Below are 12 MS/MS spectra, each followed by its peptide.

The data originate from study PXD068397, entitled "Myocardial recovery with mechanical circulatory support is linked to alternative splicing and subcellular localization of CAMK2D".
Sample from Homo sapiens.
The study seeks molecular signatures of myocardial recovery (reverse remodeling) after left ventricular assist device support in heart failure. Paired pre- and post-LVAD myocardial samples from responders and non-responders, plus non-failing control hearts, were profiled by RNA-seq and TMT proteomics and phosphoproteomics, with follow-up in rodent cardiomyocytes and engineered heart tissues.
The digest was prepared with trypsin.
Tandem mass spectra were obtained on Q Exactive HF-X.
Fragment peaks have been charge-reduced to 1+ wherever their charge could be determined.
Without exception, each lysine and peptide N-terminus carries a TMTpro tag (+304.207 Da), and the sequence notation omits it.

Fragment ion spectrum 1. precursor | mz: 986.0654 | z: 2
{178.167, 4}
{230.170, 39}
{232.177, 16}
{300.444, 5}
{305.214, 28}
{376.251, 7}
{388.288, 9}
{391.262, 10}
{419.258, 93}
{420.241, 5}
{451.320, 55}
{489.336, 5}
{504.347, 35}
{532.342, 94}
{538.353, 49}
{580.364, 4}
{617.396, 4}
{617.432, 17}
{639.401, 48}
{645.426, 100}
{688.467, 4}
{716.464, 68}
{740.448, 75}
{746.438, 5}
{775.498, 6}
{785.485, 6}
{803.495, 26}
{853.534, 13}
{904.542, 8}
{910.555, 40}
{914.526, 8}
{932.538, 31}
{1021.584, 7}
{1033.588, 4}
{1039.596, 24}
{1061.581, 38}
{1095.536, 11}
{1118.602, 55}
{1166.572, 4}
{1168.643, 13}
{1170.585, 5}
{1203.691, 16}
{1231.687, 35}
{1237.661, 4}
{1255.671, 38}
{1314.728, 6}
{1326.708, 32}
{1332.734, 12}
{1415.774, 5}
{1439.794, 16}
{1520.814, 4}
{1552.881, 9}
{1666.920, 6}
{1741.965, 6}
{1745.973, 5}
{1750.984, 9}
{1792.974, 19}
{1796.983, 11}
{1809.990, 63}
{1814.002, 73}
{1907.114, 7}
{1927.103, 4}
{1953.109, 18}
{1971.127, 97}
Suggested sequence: NLLASEEGITTSK (confidence 0.99)
Identified fragments: tag ion at 305.214, a(1)+ at 391.262, b(1)+ at 419.258, y(1)+ at 451.320, a(2)+ at 504.347, b(2)+ at 532.342, y(2)+ at 538.353, a(3)+ at 617.432, y(3)+ at 639.401, b(3)+ at 645.426, a(4)+ at 688.467, b(4)+ at 716.464, y(4)+ at 740.448, a(5)+ at 775.498, b(5)-H2O+ at 785.485, b(5)+ at 803.495, y(5)+ at 853.534, a(6)+ at 904.542, y(6)+ at 910.555, b(6)-H2O+ at 914.526, b(6)+ at 932.538, y(7)-H2O+ at 1021.584, a(7)+ at 1033.588, y(7)+ at 1039.596, b(7)+ at 1061.581, b(8)+ at 1118.602, y(8)+ at 1168.643, a(9)+ at 1203.691, b(9)+ at 1231.687, y(9)-H2O+ at 1237.661, y(9)+ at 1255.671, b(10)-H2O+ at 1314.728, y(10)+ at 1326.708, b(10)+ at 1332.734, b(11)-H2O+ at 1415.774, y(11)+ at 1439.794, b(12)+ at 1520.814, y(12)+ at 1552.881, precursor+ at 1971.127

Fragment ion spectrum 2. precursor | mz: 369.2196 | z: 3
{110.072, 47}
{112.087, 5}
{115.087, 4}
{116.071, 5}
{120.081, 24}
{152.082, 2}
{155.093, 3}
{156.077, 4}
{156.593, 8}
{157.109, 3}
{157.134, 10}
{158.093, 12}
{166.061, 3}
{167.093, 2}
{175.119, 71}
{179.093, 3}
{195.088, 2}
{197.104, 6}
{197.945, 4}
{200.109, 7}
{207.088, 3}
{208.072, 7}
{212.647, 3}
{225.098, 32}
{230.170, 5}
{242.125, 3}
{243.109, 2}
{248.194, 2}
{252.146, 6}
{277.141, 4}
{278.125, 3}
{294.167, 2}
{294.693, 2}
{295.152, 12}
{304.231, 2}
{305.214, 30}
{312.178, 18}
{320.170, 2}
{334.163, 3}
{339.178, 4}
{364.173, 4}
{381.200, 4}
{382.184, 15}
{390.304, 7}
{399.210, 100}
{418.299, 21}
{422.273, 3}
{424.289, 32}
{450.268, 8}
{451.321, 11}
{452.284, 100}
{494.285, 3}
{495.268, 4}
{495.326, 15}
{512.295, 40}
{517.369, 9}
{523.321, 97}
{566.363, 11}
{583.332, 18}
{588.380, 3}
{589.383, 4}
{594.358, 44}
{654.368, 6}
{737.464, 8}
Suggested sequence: FAAISHR (confidence 0.95)
Identified fragments: immonium H at 110.072, immonium R-NH3 at 112.087, immonium F at 120.081, y(2)++ at 156.593, y(1)-H2O+ at 157.109, y(1)-NH3+ at 158.093, y(1)+ at 175.119, int SH-CO at 197.104, y(3)++ at 200.109, int SH-H2O at 207.088, int SH at 225.098, y(2)-H2O+ at 294.167, y(2)-NH3+ at 295.152, tag ion at 305.214, y(2)+ at 312.178, y(3)-H2O+ at 381.200, y(3)-NH3+ at 382.184, y(3)+ at 399.210, a(1)+ at 424.289, b(1)+ at 452.284, y(4)-H2O+ at 494.285, y(4)-NH3+ at 495.268, a(2)+ at 495.326, y(4)+ at 512.295, b(2)+ at 523.321, a(3)+ at 566.363, y(5)+ at 583.332, b(3)+ at 594.358, y(6)+ at 654.368

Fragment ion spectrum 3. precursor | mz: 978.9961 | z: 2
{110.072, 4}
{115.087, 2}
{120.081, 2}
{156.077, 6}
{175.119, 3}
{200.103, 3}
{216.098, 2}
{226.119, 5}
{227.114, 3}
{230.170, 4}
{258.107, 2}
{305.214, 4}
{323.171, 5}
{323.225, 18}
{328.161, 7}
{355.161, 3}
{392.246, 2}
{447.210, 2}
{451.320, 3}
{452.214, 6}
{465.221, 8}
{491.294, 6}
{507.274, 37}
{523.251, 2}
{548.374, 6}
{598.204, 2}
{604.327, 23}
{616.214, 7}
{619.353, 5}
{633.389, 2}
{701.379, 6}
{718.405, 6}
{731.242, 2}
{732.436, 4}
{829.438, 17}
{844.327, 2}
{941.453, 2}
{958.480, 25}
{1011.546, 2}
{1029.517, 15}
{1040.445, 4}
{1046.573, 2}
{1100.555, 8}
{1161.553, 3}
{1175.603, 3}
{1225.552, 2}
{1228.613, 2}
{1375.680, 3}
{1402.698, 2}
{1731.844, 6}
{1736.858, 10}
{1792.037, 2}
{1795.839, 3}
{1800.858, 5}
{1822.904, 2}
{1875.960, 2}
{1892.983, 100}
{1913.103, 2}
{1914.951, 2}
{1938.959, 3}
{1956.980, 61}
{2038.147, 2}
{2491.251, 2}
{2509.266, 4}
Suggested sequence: WQIGEQEFEALM[Oxidation]R (confidence 0.90)
Identified fragments: immonium F at 120.081, y(1)+ at 175.119, tag ion at 305.214, y(7)-H2O++ at 447.210, b(1)+ at 491.294, b(2)+ at 619.353, b(3)+ at 732.436, y(10)-CH4SO+ at 1161.553, b(7)+ at 1175.603, y(10)+ at 1225.552, y(12)-CH4SO+ at 1402.698, precursor+ at 1956.980

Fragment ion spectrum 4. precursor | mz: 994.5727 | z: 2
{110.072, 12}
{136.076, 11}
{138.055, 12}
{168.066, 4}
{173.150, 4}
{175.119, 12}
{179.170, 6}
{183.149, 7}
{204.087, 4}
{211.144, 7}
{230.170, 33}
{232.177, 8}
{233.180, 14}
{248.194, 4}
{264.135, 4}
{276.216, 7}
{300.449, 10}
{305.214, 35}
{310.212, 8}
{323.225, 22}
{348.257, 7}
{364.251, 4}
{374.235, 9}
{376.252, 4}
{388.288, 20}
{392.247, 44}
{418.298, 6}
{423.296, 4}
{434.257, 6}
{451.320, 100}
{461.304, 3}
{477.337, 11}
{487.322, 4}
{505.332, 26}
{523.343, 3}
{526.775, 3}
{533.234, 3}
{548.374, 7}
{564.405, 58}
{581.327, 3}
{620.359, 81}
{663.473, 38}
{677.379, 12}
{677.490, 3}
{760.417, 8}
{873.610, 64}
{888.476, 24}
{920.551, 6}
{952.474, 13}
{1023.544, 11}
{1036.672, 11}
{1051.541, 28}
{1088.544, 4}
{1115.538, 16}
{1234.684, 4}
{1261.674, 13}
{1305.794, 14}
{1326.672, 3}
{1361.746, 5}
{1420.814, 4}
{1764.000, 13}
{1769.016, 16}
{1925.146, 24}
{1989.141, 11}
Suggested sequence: SIDGM[Oxidation]QYPIVIK (confidence 0.99)
Identified fragments: immonium Y at 136.076, int PI-CO at 183.149, int PI at 211.144, tag ion at 305.214, int PIV at 310.212, a(1)+ at 364.251, b(1)+ at 392.247, int PIVI at 423.296, y(1)+ at 451.320, a(2)+ at 477.337, b(2)-H2O+ at 487.322, b(2)+ at 505.332, y(2)+ at 564.405, b(3)+ at 620.359, y(3)+ at 663.473, b(4)+ at 677.379, b(5)-CH4SO+ at 760.417, y(5)+ at 873.610, b(6)-CH4SO+ at 888.476, b(6)+ at 952.474, y(6)+ at 1036.672, b(7)-CH4SO+ at 1051.541, b(7)+ at 1115.538, b(9)-CH4SO+ at 1261.674

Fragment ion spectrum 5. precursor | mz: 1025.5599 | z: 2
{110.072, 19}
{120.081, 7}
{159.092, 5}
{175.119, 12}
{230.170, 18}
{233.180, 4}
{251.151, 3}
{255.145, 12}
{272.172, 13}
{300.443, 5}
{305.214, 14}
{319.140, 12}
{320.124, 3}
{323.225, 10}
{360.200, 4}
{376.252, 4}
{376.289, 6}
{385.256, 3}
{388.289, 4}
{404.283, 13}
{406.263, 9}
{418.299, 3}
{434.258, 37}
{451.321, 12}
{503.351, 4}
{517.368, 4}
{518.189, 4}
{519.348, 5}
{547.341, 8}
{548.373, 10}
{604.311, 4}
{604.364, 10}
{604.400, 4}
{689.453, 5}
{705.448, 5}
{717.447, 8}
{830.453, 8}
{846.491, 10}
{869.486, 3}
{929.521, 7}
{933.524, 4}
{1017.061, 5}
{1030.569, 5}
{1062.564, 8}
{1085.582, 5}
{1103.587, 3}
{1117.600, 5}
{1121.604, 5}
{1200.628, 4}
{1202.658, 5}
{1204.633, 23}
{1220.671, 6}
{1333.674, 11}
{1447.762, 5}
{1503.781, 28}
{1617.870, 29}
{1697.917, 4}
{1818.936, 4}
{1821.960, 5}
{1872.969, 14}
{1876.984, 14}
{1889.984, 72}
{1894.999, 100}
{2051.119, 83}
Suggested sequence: EIGLESSTVWASTLPR (confidence 0.99)
Identified fragments: immonium W at 159.092, y(1)+ at 175.119, y(2)-NH3+ at 255.145, y(2)+ at 272.172, tag ion at 305.214, y(3)+ at 385.256, a(1)+ at 406.263, b(1)+ at 434.258, a(2)+ at 519.348, b(2)+ at 547.341, b(3)+ at 604.364, a(4)+ at 689.453, b(4)+ at 717.447, y(7)+ at 830.453, b(5)+ at 846.491, y(8)+ at 929.521, b(6)+ at 933.524, y(9)+ at 1030.569, b(8)-H2O+ at 1103.587, y(10)+ at 1117.600, b(8)+ at 1121.604, b(9)-H2O+ at 1202.658, y(11)+ at 1204.633, b(9)+ at 1220.671, y(12)+ at 1333.674, y(14)+ at 1503.781

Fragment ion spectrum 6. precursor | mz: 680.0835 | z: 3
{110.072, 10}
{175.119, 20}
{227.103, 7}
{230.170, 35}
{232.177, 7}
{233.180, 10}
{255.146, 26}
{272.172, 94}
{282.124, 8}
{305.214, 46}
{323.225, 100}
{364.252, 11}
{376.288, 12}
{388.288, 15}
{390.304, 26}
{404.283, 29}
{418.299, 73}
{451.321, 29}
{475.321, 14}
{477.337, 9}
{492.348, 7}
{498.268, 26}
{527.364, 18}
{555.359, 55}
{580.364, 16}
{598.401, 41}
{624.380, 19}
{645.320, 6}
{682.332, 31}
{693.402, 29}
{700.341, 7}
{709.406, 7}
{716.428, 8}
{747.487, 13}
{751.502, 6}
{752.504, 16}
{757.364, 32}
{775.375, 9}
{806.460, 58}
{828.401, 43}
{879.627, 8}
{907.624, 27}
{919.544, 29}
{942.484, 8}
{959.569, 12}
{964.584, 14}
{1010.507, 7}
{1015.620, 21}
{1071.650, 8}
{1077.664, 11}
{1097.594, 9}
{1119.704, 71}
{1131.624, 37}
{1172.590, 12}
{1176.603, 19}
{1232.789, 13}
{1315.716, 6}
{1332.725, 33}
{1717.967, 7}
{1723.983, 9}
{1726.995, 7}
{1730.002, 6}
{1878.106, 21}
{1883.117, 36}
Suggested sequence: VAKPDLPEEK (confidence 0.99)
Identified fragments: tag ion at 305.214, a(1)+ at 376.288, b(1)+ at 404.283, y(1)+ at 451.321, b(2)+ at 475.321, y(2)+ at 580.364, y(3)+ at 709.406, int AKPD at 716.428, y(4)+ at 806.460, a(3)+ at 879.627, b(3)+ at 907.624, y(5)+ at 919.544, b(5)+ at 1119.704, y(7)+ at 1131.624, b(6)+ at 1232.789

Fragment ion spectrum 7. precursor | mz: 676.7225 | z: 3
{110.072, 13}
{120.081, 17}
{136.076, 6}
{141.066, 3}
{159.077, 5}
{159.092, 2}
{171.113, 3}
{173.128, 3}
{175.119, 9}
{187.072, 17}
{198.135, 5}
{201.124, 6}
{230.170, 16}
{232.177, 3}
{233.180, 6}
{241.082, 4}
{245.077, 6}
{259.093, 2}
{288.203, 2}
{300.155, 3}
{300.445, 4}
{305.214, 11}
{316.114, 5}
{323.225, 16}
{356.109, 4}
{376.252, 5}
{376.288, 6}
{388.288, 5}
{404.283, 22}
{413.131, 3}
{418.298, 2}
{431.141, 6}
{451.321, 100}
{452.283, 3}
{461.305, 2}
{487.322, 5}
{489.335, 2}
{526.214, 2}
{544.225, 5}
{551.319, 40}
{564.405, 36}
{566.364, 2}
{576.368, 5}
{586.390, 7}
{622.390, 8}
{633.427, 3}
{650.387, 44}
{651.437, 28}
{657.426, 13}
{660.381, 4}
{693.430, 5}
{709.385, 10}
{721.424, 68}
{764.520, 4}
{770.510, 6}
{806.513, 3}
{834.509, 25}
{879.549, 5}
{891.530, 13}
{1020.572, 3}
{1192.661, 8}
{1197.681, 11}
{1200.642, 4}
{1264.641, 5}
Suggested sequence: VM[Oxidation]VALGEEDLSIK (confidence 0.99)
Identified fragments: int GE-CO at 159.077, int VA at 171.113, int LS-CO at 173.128, int GE at 187.072, int LS at 201.124, int EE-H2O at 241.082, int ED at 245.077, int EE at 259.093, int LGE at 300.155, tag ion at 305.214, int GEE at 316.114, a(1)+ at 376.288, b(1)+ at 404.283, int GEED at 431.141, y(1)+ at 451.321, b(2)-CH4SO+ at 487.322, b(2)+ at 551.319, y(2)+ at 564.405, b(3)-CH4SO+ at 586.390, a(3)+ at 622.390, y(3)-H2O+ at 633.427, b(3)+ at 650.387, y(3)+ at 651.437, b(4)-CH4SO+ at 657.426, a(4)+ at 693.430, b(4)+ at 721.424, y(4)+ at 764.520, b(5)-CH4SO+ at 770.510, a(5)+ at 806.513, b(5)+ at 834.509, y(5)+ at 879.549, b(6)+ at 891.530, b(7)+ at 1020.572, b(9)-CH4SO+ at 1200.642, b(9)+ at 1264.641

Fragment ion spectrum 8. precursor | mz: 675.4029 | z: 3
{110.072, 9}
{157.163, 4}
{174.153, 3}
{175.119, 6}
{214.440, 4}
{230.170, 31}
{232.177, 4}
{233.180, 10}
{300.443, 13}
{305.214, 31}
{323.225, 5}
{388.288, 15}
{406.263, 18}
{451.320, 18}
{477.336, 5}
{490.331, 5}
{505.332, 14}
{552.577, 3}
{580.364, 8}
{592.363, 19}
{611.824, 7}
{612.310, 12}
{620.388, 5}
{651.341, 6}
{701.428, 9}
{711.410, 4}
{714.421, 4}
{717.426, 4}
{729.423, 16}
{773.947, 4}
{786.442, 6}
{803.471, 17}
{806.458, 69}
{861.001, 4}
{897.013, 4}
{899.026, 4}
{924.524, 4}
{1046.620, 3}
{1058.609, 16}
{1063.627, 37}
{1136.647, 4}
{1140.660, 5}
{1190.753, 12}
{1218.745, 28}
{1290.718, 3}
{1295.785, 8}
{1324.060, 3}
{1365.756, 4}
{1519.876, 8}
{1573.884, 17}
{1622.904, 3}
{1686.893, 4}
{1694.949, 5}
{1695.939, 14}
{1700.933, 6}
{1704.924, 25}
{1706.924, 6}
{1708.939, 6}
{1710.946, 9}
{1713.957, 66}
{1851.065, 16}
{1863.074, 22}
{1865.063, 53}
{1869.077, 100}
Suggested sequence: TVSHGKPEEK (confidence 0.99)
Identified fragments: immonium H at 110.072, tag ion at 305.214, b(1)+ at 406.263, y(1)+ at 451.320, a(2)+ at 477.336, b(2)+ at 505.332, y(2)+ at 580.364, b(3)+ at 592.363, a(4)+ at 701.428, b(4)-H2O+ at 711.410, int SHGK at 714.421, b(4)+ at 729.423, b(5)+ at 786.442, y(4)+ at 806.458, a(6)+ at 1190.753, b(6)+ at 1218.745, y(6)+ at 1295.785, y(8)+ at 1519.876, b(9)+ at 1573.884

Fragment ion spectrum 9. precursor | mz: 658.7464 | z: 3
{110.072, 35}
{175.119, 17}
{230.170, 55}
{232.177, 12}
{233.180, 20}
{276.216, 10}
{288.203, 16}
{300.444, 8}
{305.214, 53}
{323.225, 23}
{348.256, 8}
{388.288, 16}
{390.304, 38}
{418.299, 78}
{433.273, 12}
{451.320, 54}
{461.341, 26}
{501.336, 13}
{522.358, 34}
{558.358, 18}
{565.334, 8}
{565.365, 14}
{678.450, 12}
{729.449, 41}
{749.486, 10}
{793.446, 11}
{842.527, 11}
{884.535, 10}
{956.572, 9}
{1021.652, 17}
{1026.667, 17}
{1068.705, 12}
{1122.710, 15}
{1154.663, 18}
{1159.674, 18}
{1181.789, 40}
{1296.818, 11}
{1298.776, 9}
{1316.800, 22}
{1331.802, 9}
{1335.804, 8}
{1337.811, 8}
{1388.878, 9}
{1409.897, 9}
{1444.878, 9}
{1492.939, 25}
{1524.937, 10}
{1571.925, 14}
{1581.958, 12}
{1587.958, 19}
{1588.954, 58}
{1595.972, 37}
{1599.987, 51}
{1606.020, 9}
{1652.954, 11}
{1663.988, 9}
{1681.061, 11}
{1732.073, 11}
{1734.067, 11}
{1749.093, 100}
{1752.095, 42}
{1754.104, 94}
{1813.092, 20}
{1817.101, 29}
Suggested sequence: LM[Oxidation]LDLNKAK (confidence 0.99)
Identified fragments: tag ion at 305.214, a(1)+ at 390.304, b(1)+ at 418.299, y(1)+ at 451.320, b(2)-CH4SO+ at 501.336, y(2)+ at 522.358, b(2)+ at 565.334, b(4)-CH4SO+ at 729.449, b(4)+ at 793.446, b(5)-CH4SO+ at 842.527, b(6)-CH4SO+ at 956.572, y(4)+ at 1068.705, y(5)+ at 1181.789, y(6)+ at 1296.818, b(7)-CH4SO+ at 1388.878, y(7)+ at 1409.897, y(8)-CH4SO+ at 1492.939

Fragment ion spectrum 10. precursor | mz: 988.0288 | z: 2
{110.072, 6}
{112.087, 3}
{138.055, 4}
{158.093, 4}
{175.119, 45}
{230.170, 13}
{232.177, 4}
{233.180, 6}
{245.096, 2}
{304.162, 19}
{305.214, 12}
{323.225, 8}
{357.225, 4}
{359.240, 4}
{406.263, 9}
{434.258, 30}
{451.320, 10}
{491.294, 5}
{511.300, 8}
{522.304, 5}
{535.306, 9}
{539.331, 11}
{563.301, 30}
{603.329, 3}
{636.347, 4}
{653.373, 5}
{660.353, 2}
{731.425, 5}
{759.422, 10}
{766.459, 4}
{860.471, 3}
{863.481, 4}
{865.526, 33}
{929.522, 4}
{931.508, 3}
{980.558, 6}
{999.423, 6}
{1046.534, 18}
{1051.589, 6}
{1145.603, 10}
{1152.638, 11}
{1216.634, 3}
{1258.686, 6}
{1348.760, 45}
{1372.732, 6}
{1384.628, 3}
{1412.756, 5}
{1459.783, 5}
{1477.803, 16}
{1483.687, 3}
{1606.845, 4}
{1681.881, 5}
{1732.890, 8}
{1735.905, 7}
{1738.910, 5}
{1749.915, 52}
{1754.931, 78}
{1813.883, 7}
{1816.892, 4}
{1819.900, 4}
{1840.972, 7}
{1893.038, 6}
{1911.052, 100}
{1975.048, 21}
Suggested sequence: EEPVTADVINPM[Oxidation]ALR (confidence 0.99)
Identified fragments: immonium R-NH3 at 112.087, y(1)-NH3+ at 158.093, y(1)+ at 175.119, tag ion at 305.214, y(3)+ at 359.240, a(1)+ at 406.263, b(1)+ at 434.258, a(2)+ at 535.306, y(5)-CH4SO+ at 539.331, b(2)+ at 563.301, y(5)+ at 603.329, y(6)-CH4SO+ at 653.373, b(3)+ at 660.353, a(4)+ at 731.425, b(4)+ at 759.422, y(7)-CH4SO+ at 766.459, b(5)+ at 860.471, y(8)-CH4SO+ at 865.526, y(8)+ at 929.522, b(6)+ at 931.508, y(9)-CH4SO+ at 980.558, b(7)+ at 1046.534, y(10)-CH4SO+ at 1051.589, b(8)+ at 1145.603, y(11)-CH4SO+ at 1152.638, y(11)+ at 1216.634, b(9)+ at 1258.686, y(13)-CH4SO+ at 1348.760, b(10)+ at 1372.732, y(13)+ at 1412.756, y(14)-CH4SO+ at 1477.803, precursor+ at 1975.048

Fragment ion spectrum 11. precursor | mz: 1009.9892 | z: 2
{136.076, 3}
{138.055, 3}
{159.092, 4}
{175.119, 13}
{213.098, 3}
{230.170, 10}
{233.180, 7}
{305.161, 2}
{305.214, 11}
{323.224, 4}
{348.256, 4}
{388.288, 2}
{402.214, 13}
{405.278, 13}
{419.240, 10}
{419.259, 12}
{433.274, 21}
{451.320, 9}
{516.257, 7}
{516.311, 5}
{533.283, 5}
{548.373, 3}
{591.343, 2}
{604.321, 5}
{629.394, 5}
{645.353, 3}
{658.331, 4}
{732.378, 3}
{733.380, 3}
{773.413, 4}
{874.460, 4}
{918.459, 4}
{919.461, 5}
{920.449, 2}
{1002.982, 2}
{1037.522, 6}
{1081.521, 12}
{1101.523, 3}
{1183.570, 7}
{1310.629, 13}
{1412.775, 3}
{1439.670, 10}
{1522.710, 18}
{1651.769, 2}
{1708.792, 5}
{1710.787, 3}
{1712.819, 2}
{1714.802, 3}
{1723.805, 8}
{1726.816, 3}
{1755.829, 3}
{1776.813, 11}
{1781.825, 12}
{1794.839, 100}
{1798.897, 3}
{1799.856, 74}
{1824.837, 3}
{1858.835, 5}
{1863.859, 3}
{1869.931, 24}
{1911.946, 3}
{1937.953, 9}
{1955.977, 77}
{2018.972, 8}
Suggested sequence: QM[Oxidation]EQTYWQANPFR (confidence 0.99)
Identified fragments: immonium Y at 136.076, immonium W at 159.092, y(1)+ at 175.119, y(2)-NH3+ at 305.161, tag ion at 305.214, y(3)-NH3+ at 402.214, a(1)+ at 405.278, y(3)+ at 419.240, b(1)+ at 433.274, y(4)-NH3+ at 516.257, b(2)-CH4SO+ at 516.311, y(4)+ at 533.283, y(5)+ at 604.321, b(3)-CH4SO+ at 645.353, y(6)+ at 732.378, b(4)-CH4SO+ at 773.413, b(5)-CH4SO+ at 874.460, y(7)+ at 918.459, b(5)-H2O+ at 920.449, b(6)-CH4SO+ at 1037.522, y(8)+ at 1081.521, b(6)+ at 1101.523, y(10)+ at 1310.629, y(11)+ at 1439.670, y(12)-CH4SO+ at 1522.710, precursor+ at 2018.972

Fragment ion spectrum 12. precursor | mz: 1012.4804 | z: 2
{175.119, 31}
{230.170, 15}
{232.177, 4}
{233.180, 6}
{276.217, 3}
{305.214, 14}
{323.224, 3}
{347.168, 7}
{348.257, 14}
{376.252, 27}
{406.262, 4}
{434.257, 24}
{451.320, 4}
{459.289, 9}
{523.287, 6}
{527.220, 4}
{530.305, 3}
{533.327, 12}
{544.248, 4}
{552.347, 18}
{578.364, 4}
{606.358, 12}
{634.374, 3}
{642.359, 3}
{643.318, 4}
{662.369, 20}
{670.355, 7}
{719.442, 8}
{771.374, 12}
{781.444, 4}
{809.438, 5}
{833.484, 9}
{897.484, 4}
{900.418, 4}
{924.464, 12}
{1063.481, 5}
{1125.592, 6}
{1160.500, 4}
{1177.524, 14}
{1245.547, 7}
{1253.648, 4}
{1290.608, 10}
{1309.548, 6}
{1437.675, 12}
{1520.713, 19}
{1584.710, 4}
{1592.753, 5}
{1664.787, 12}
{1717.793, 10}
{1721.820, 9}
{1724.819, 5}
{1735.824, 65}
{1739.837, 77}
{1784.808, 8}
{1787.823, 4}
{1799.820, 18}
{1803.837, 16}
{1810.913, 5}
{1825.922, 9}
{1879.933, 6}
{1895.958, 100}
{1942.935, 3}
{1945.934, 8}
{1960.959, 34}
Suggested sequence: AM[Oxidation]FINYEQVNM[Oxidation]GDR (confidence 0.90)
Identified fragments: y(1)+ at 175.119, tag ion at 305.214, y(3)+ at 347.168, a(1)+ at 348.257, b(1)+ at 376.252, b(2)-CH4SO+ at 459.289, b(2)+ at 523.287, y(5)-CH4SO+ at 544.248, b(3)-CH4SO+ at 606.358, a(3)+ at 642.359, y(6)-CH4SO+ at 643.318, b(3)+ at 670.355, b(4)-CH4SO+ at 719.442, y(7)-CH4SO+ at 771.374, b(5)-CH4SO+ at 833.484, b(5)+ at 897.484, y(8)-CH4SO+ at 900.418, y(9)-CH4SO+ at 1063.481, b(7)-CH4SO+ at 1125.592, y(10)-CH4SO+ at 1177.524, b(8)-CH4SO+ at 1253.648, y(11)-CH4SO+ at 1290.608, y(12)-CH4SO+ at 1437.675, y(13)-CH4SO+ at 1584.710, b(12)-NH3+ at 1717.793